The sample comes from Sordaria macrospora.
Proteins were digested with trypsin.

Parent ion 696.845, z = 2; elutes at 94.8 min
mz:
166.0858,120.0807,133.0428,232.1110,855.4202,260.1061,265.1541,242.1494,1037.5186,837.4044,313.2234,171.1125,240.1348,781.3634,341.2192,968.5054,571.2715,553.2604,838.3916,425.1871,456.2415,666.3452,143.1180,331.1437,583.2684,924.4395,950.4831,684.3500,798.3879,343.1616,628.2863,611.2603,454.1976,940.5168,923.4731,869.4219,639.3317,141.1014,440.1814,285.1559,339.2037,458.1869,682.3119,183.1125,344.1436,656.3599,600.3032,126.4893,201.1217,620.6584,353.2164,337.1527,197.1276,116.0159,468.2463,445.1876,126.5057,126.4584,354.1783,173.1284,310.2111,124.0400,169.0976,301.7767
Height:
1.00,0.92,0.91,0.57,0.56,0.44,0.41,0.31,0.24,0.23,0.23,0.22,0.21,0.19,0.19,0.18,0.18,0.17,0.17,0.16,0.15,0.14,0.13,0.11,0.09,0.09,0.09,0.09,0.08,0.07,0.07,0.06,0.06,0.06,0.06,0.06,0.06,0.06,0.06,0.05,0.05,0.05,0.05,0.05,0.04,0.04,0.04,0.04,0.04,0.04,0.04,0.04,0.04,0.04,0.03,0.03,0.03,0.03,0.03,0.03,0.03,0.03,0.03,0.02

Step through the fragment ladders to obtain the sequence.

Precursor m/z = 696.845, charge = 2+, neutral mass = 1391.675 Da.

Reading the y ions from the C-terminus, with water plus a proton (19.018) as the start:
y1 166.0858: +147.0680 = F
y2 265.1541: +99.0683 = V
y3 425.1871: +160.0330 = C(+57.02)
Subtracting the last y ion from MH+: 967.50 = an unread stretch

The b ladder begins at 1.007 (a proton) and is read from the N-terminus:
b2 171.1125: +170.1052 = possibly A + V, or G + L/I
b3 242.1494: +71.0369 = A
b4 341.2192: +99.0698 = V
b5 456.2415: +115.0223 = D
b6 571.2715: +115.0300 = D
b7 684.3500: +113.0785 = L/I
b8 798.3879: +114.0379 = N
b9 855.4202: +57.0323 = G
b10 968.5054: +113.0852 = L/I
Difference between MH+ less water and the last b ion: 406.17 = an unread stretch

Putting the steps together: (170.1052 Da)AVDDLNGLC[+57.0215]VF. This is not a full sequence. L is written for L/I.

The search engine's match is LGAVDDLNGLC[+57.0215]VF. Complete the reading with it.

170.1052 Da is LG, whose residues add up to 170.106.
The peptide's calculated mass is 1391.676 Da.

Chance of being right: 99%
Peak annotations:
120.0807	immonium F
133.0428	immonium C(cam)
143.1180	a2
166.0858	y1
171.1125	b2
232.1110	internal C[+57.0215]V-CO
242.1494	b3
260.1061	internal C[+57.0215]V
265.1541	y2
285.1559	internal LNG
313.2234	a4
331.1437	internal GLC[+57.0215]
341.2192	b4
343.1616	internal DLN
344.1436	internal DDL
425.1871	y3
445.1876	internal NGLC[+57.0215]
456.2415	b5
458.1869	internal DDLN
553.2604	b6-H2O
571.2715	b6
656.3599	a7
666.3452	b7-H2O
684.3500	b7
781.3634	b8-NH3
798.3879	b8
837.4044	b9-H2O
838.3916	b9-NH3
855.4202	b9
950.4831	b10-H2O
968.5054	b10